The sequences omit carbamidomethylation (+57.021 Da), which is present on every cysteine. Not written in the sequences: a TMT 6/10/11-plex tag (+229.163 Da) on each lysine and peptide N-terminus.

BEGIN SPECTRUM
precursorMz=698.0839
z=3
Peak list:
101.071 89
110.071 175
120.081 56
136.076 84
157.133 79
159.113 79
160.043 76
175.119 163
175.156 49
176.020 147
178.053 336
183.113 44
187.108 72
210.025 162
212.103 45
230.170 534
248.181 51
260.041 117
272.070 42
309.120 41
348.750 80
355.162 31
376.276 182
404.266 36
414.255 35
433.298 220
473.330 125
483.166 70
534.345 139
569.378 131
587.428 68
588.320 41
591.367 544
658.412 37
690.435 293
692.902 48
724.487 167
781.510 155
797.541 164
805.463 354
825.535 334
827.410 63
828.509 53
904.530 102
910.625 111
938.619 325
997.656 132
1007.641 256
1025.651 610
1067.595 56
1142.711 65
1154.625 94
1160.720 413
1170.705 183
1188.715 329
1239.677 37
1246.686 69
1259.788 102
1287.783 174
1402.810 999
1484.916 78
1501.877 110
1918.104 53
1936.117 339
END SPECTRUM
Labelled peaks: 110.071 Imm-H, 136.076 Imm-Y, 230.170 intact tag, 376.276 y1, 404.266 b3-H2O^2, 433.298 y2, 534.345 y3, 587.428 b1, 591.367 y4, 690.435 y5, 692.902 b8-H2O^2, 724.487 b2, 797.541 a3, 805.463 y6, 825.535 b3, 904.530 y7, 910.625 a4, 938.619 b4, 997.656 a5, 1007.641 b5-H2O, 1025.651 b5, 1067.595 y8, 1154.625 y9, 1160.720 a6, 1170.705 b6-H2O, 1188.715 b6, 1259.788 a7, 1287.783 b7, 1402.810 b8, 1501.877 b9
Rank 1: KHTLSYVDVGTGK (0.99)
Modifications: only the fixed ones
Precursor error: +0.1 ppm
Intensity explained: 70%
Bond coverage: 12 of 12
Protein match: Succinate dehydrogenase [ubiquinone] flavoprotein subunit, mitochondrial (SDHA, P31040)
Organism: Homo sapiens

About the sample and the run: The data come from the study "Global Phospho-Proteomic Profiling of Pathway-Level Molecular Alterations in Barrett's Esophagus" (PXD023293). Taxon: Homo sapiens. The digest was prepared with trypsin. Instrument for these spectra: Q Exactive HF-X. Fragments with a clear isotope pattern were recalculated as singly charged ions.